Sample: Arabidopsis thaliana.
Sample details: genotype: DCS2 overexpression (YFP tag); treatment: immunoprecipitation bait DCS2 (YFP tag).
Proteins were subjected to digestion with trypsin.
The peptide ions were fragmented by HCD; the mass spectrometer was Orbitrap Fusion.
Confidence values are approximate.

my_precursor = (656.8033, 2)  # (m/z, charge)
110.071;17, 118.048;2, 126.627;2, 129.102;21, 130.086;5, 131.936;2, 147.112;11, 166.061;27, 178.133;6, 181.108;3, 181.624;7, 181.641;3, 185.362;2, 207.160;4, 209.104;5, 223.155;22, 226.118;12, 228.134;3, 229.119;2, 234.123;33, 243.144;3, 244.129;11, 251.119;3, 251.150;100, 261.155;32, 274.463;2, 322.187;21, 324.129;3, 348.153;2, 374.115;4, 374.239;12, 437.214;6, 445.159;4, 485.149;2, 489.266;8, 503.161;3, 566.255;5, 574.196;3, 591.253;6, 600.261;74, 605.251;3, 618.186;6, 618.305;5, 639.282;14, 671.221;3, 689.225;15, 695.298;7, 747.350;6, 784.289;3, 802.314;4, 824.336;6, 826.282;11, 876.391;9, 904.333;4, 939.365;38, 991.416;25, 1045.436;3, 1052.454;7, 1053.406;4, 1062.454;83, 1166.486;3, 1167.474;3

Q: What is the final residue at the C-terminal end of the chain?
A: Lysine (K).

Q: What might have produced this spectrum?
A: {"LHADEEEDINK": "99%"}

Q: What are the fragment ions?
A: immonium H 110.071, y1-H2O+ 129.102, y1-NH3+ 130.086, y1+ 147.112, int. HA-CO 181.108, int. HA 209.104, a2+ 223.155, int. IN 228.134, int. DI 229.119, y2-H2O+ 243.144, y2-NH3+ 244.129, b2+ 251.150, y2+ 261.155, b3+ 322.187, int. HAD 324.129, b6++ 348.153, y3+ 374.239, b4+ 437.214, int. ADEE 445.159, y4+ 489.266, int. DEEE 503.161, b5+ 566.255, y10-H2O++ 591.253, y10++ 600.261, y5+ 618.305, b6+ 695.298, y6+ 747.350, b7+ 824.336, y7+ 876.391, b8+ 939.365, y8+ 991.416, y9-NH3+ 1045.436, b9+ 1052.454, y9+ 1062.454, b10+ 1166.486

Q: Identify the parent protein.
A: Serine/threonine protein phosphatase 2A regulatory subunit B''beta (B''BETA, Q5QIT3), residues 296 to 306; it is shared, with other genes numbering 5.

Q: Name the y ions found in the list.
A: y1, y2, y3, y4, y5, y6, y7, y8, y9 and y10.